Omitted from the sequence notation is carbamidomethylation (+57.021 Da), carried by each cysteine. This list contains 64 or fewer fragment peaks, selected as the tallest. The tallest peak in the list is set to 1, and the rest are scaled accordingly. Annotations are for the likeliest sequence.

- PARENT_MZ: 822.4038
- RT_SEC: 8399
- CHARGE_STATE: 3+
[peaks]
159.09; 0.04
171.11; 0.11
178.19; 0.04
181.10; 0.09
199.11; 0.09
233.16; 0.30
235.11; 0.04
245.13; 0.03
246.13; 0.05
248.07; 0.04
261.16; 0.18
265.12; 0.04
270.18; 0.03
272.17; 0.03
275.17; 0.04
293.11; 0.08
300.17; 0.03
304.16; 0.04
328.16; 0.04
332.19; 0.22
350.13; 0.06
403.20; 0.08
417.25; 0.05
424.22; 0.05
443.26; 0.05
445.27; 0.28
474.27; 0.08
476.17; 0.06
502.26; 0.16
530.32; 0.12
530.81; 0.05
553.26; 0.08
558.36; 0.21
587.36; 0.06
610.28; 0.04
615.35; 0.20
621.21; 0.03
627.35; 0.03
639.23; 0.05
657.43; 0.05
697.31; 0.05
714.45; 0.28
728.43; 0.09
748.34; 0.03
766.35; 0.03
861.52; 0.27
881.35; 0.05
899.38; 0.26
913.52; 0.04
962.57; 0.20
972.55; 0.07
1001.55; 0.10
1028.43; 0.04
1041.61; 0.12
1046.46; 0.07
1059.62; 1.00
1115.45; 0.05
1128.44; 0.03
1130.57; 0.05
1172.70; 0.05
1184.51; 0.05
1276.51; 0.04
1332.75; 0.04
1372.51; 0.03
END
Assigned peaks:
* 275.17 = y2 +QK
* 332.19 = y3 +G
* 445.27 = y4 +I
* 558.36 = y5 +I
* 657.43 = y6 +V
* 714.45 = y7 +G
* 861.52 = y8 +F
* 962.57 = y9 +T
* 1059.62 = y10 +P
* 530.32 = y10(2+)
* 1172.70 = y11 +L
* 261.16 = b2 +FI
* 424.22 = b3 +Y
* 553.26 = b4 +E
* 610.28 = b5 +G
* 899.38 = b8 +SSD
* 1046.46 = b9 +F
* 1041.61 = y10-H2O
* 1028.43 = b9-H2O
* 233.16 = a2
* 171.11 = IG internal
* 181.10 = PT-H2O internal
* 199.11 = PT internal
* 235.11 = FS internal
* 248.07 = SC internal
* 265.12 = YE-CO internal
* 270.18 = GVI internal
* 293.11 = YE internal
* 304.16 = FGV internal
* 350.13 = YEG internal
* 403.20 = PTFG internal
* 502.26 = PTFGV internal
* 615.35 = PTFGVI internal
Proposed peptides:
1. FIYEGSSDFSCLPTFGVIIGQK - near certain
Mass error: -3.6 ppm
Bond coverage: 16 of 21
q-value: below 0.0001
Source protein: Peroxisomal multifunctional enzyme type 2 (HSD17B4, P51659)
Residues: 363-384
Neutral mass: 2464.190 Da

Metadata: The material is from Homo sapiens. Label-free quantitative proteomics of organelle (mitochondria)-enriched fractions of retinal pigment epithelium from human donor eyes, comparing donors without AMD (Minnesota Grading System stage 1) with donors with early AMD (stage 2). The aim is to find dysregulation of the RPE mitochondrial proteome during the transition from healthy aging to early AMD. The sample: material: retinal pigment epithelium, organelle-enriched fraction; clinical group: early AMD (Minnesota Grading System stage 2). The proteins underwent trypsin digestion. The data come from Orbitrap Fusion Lumos.